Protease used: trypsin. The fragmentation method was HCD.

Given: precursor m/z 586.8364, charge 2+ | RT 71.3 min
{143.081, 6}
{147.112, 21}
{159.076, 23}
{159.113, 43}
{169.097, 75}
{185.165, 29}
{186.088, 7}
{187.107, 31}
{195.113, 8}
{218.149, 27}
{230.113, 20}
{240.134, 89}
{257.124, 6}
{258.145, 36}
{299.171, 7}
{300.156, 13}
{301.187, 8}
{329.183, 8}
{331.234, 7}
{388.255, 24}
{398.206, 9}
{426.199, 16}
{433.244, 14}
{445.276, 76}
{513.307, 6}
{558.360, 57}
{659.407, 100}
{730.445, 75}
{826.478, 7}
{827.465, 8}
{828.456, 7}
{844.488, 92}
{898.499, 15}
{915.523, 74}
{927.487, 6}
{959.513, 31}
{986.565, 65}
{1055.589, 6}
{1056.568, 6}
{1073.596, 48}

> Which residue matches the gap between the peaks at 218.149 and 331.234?
For a gap of 113.085, the match is leucine or isoleucine (L/I), with residue mass 113.084.

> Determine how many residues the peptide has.
Its length is 13 residues.

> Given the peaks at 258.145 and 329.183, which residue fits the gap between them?
That is a gap of 71.038, so it matches alanine (A) (residue mass 71.037).

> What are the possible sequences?
1) VSAANATLGGLAK (prob. 0.99)

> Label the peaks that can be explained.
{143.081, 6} internal AA
{147.112, 21} y1
{159.076, 23} internal SA
{159.113, 43} a2
{169.097, 75} b2-H2O
{185.165, 29} ?
{186.088, 7} internal AN
{187.107, 31} b2
{195.113, 8} ?
{218.149, 27} y2
{230.113, 20} internal SAA
{240.134, 89} b3-H2O
{257.124, 6} internal AAN
{258.145, 36} b3
{299.171, 7} internal GGLA
{300.156, 13} ?
{301.187, 8} a4
{329.183, 8} b4
{331.234, 7} y3
{388.255, 24} y4
{398.206, 9} ?
{426.199, 16} b5-NH3
{433.244, 14} ?
{445.276, 76} y5
{513.307, 6} ?
{558.360, 57} y6
{659.407, 100} y7
{730.445, 75} y8
{826.478, 7} y9-H2O
{827.465, 8} y9-NH3
{828.456, 7} ?
{844.488, 92} y9
{898.499, 15} y10-NH3
{915.523, 74} y10
{927.487, 6} ?
{959.513, 31} ?
{986.565, 65} y11
{1055.589, 6} y12-H2O
{1056.568, 6} y12-NH3
{1073.596, 48} y12

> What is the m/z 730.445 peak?
m/z 730.445 is due to y8, that is, the last 8 residues (ATLGGLAK), charge 1+.